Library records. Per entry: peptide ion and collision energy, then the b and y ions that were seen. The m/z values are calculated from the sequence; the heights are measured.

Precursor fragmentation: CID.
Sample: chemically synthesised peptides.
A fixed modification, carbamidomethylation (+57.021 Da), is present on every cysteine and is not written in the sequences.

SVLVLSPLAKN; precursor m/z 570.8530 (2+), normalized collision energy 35
187.108: 124 b_2
261.156: 197 y_2
300.192: 352 b_3
315.184: 3 y_6(2+)
332.193: 104 y_3
399.260: 460 b_4
421.261: 13 y_8(2+)
445.277: 8 y_4
477.803: 491 y_9(2+)
504.826: 30 b_10(2+)
512.344: 562 b_5
527.337: 10 y_10(2+)
542.330: 418 y_5
599.376: 194 b_6
629.362: 999 y_6
696.429: 11 b_7
742.446: 815 y_7
809.513: 83 b_8
841.514: 414 y_8
880.550: 331 b_9
954.598: 251 y_9
1008.645: 473 b_10

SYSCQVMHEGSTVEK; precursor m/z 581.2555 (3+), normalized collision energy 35
188.116: 1 y_3(2+)
238.639: 1 y_4(2+)
251.103: 129 b_2
276.155: 4 y_2
282.155: 2 y_5(2+)
338.135: 14 b_3
375.187: 5 y_7(2+)
375.224: 5 y_3
443.717: 49 y_8(2+)
497.199: 4 b_8(2+)
498.165: 106 b_4
509.237: 51 y_9(2+)
558.771: 40 y_10(2+)
563.304: 94 y_5
590.232: 3 b_10(2+)
620.325: 14 y_6
622.801: 52 y_11(2+)
626.224: 6 b_5
684.271: 2 b_12(2+)
702.816: 135 y_12(2+)
725.292: 13 b_6
746.332: 999 y_13(2+)
749.368: 22 y_7
798.327: 6 b_14(2+)
827.864: 16 y_14(2+)
856.333: 5 b_7
886.427: 7 y_8
993.392: 1 b_8
1017.467: 4 y_9
1116.535: 1 y_10
1244.594: 1 y_11
1266.488: 1 b_11
1367.536: 1 b_12

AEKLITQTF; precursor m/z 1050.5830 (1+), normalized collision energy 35
329.182: 53 b_3
395.193: 49 y_3
442.266: 399 b_4
496.240: 45 y_4
555.350: 999 b_5
609.324: 73 y_5
656.398: 516 b_6
722.408: 126 y_6
784.456: 996 b_7
850.503: 538 y_7
885.504: 950 b_8
979.546: 22 y_8

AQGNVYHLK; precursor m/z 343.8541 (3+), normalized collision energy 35
147.113: 11 y_1
200.103: 171 b_2
257.124: 2 b_3
260.197: 12 y_2
280.663: 10 y_4(2+)
330.197: 9 y_5(2+)
371.167: 11 b_4
385.683: 6 b_7(2+)
387.219: 13 y_6(2+)
397.256: 39 y_3
415.730: 999 y_7(2+)
442.225: 10 b_8(2+)
470.236: 20 b_5
479.759: 117 y_8(2+)
560.319: 47 y_4
633.299: 1 b_6
659.388: 16 y_5
770.358: 1 b_7
773.430: 1 y_6
830.452: 1 y_7

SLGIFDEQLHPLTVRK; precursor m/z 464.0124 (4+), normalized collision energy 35
147.113: 1 y_1
152.111: 1 y_2(2+)
201.123: 61 b_2
206.143: 1 y_5(3+)
238.494: 1 y_6(3+)
252.169: 1 y_4(2+)
258.145: 12 b_3
284.180: 1 y_7(3+)
303.214: 1 y_2
308.711: 1 y_5(2+)
321.875: 1 y_8(3+)
357.237: 7 y_6(2+)
364.561: 3 y_9(3+)
371.229: 23 b_4
407.575: 2 y_10(3+)
425.767: 18 y_7(2+)
445.917: 19 y_11(3+)
482.309: 13 y_8(2+)
494.940: 305 y_12(3+)
503.330: 1 y_4
518.297: 5 b_5
532.635: 43 y_13(3+)
546.338: 46 y_9(2+)
551.642: 999 y_14(3+)
589.337: 8 y_15(3+)
610.859: 32 y_10(2+)
616.414: 3 y_5
619.314: 1 b_11(2+)
633.324: 4 b_6
668.373: 57 y_11(2+)
675.856: 1 b_12(2+)
713.467: 2 y_6
726.380: 1 b_13(2+)
741.907: 221 y_12(2+)
762.367: 2 b_7
775.914: 1 b_14(2+)
798.449: 1 y_13(2+)
826.960: 1 y_14(2+)
850.526: 1 y_7
883.502: 1 y_15(2+)
890.425: 1 b_8
963.610: 1 y_8

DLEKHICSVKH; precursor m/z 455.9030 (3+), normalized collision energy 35
156.077: 468 y_1
192.124: 1 y_3(2+)
229.118: 105 b_2
235.640: 8 y_4(2+)
243.632: 8 b_4(2+)
284.172: 20 y_2
312.161: 22 b_5(2+)
315.655: 40 y_5(2+)
358.161: 35 b_3
368.703: 34 b_6(2+)
383.240: 29 y_3
440.727: 129 y_7(2+)
448.718: 1 b_7(2+)
470.272: 100 y_4
486.256: 18 b_4
492.234: 60 b_8(2+)
541.769: 121 b_9(2+)
569.295: 336 y_9(2+)
605.816: 999 b_10(2+)
623.315: 69 b_5
625.837: 18 y_10(2+)
630.303: 138 y_5
736.399: 83 b_6
743.387: 40 y_6
880.446: 29 y_7
896.429: 31 b_7
983.461: 45 b_8
1008.541: 1 y_8
1082.530: 226 b_9

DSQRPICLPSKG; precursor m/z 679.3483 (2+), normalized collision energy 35
203.066: 1 b_2
204.134: 32 y_2
291.166: 30 y_3
331.125: 4 b_3
331.171: 4 y_6(2+)
349.185: 4 b_6(2+)
387.713: 6 y_7(2+)
388.219: 278 y_4
429.200: 29 b_7(2+)
436.239: 7 y_8(2+)
485.742: 71 b_8(2+)
487.226: 122 b_4
501.303: 71 y_5
514.289: 14 y_9(2+)
534.269: 40 b_9(2+)
577.785: 15 b_10(2+)
578.319: 34 y_10(2+)
584.279: 28 b_5
621.835: 432 y_11(2+)
641.832: 58 b_11(2+)
661.334: 197 y_6
697.363: 148 b_6
774.418: 7 y_7
857.393: 157 b_7
871.471: 128 y_8
970.477: 999 b_8
1027.572: 18 y_9
1067.530: 9 b_9
1154.562: 177 b_10
1155.630: 91 y_10
1242.662: 1 y_11